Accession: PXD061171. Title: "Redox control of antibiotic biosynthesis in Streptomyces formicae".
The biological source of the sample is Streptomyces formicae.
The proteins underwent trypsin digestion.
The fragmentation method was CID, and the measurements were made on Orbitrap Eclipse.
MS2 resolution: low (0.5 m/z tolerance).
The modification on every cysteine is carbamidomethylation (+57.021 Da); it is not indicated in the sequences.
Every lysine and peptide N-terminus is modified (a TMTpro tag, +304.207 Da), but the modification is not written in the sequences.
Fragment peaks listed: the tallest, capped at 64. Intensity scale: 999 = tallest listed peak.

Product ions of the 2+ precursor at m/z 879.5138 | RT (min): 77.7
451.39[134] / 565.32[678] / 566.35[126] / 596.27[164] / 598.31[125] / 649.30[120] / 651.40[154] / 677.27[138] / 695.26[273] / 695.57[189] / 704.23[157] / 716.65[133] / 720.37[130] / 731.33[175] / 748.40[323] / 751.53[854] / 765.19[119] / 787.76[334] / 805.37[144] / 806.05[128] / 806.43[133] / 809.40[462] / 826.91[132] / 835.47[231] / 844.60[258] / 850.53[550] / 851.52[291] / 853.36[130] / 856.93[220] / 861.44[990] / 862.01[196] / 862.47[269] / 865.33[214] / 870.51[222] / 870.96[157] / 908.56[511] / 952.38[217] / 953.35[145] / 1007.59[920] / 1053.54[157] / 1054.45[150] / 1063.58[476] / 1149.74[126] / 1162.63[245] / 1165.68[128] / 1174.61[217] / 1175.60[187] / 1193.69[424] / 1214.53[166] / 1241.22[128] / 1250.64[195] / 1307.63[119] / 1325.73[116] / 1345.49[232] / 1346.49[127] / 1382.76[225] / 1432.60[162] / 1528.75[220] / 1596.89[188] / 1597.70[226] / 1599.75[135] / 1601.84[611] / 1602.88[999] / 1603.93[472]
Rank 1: AGYVNVVWGGK (99%)
Modified residues: only the fixed ones | Monoisotopic mass: 1757.0121 Da | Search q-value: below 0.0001 | Protein match: Putative integrin-like protein (KY5_4223c, A0A291QC08) | Protein's organism: Streptomyces formicae | Observed mass: 1757.013 Da | Order not fixed by the main ion series: none
Assignments:
451.39	y1
565.32	y3
751.53	y4
850.53	y5
1063.58	y7
1162.63	y8
1325.73	y9
1382.76	y10
596.27	b3
695.26	b4
809.40	b5
908.56	b6
1007.59	b7
1193.69	b8
1250.64	b9
1307.63	b10
1165.68	a8
870.51	prec-18^2
566.35	y3 13C
851.52	y5 13C